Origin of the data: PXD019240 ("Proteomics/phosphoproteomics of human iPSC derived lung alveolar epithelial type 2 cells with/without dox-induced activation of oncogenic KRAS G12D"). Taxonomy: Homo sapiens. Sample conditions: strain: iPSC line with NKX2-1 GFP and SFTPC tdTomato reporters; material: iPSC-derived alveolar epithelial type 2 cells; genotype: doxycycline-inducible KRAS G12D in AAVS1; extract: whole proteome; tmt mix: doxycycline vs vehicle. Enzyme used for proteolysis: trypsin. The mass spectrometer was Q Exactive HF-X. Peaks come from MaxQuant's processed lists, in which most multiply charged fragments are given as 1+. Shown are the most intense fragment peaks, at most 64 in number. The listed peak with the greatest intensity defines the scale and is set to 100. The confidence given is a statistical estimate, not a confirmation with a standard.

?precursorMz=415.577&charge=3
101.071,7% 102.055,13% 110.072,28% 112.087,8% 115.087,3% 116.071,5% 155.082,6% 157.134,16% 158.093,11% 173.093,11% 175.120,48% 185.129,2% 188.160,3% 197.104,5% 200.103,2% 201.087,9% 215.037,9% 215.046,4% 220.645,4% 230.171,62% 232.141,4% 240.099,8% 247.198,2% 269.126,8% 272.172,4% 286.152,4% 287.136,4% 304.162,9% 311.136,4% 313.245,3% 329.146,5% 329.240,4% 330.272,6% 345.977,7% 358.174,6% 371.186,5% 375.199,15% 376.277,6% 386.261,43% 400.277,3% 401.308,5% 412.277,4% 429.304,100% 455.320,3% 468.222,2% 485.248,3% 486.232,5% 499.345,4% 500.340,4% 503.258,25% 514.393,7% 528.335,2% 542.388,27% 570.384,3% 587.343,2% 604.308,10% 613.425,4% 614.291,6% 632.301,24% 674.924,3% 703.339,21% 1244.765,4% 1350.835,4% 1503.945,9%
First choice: AK(+229.16)LAEQAER [confident]
Modifications: a TMT 6/10/11-plex tag on K2; Theoretical neutral mass: 1243.7087 Da; Matched intensity: 68%; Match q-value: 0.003; Residues the ladder does not order: none
Fragment annotation: y1 at 175.120 | y2 at 304.162 | y3 at 375.199 | y4 at 503.258 | y5 at 632.301 | y6 at 703.339 | y8(2+) at 587.343 | b2 at 429.304 | b3 at 542.388 | b4 at 613.425 | y1-17 at 158.093 | y2-18 at 286.152 | y2-17 at 287.136 | y3-17 at 358.174 | y4-18 at 485.248 | y4-17 at 486.232 | y5-18 at 614.291 | b2-17 at 412.277 | a2 at 401.308 | a3 at 514.393 | internal LA-28 at 157.134 | internal AE-28 at 173.093 | internal LA at 185.129 | internal QA at 200.103 | internal AE at 201.087 | internal AEQ-18 at 311.136 | internal AEQ at 329.146 | immonium Q at 101.071 | immonium E at 102.055 | immonium R-17 at 112.087 | cleaved tag at 230.171